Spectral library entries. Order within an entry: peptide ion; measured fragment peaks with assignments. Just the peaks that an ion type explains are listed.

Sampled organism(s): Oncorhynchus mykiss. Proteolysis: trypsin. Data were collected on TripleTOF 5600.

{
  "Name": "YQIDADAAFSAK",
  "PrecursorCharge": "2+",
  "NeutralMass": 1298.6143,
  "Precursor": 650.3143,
  "mzs": [201.126,218.148,275.099,292.130,305.182,346.179,452.244,559.775,709.352,780.381,895.424,1008.516],
  "intensities": [128,303,170,432,258,170,235,128,236,258,383,999],
  "annotation": ["y2-NH3","y2","b2-NH3","b2","y3","y7-H2O++","y4","y11-H2O++","y7","y8","y9","y10"]
}
Confidence: 99%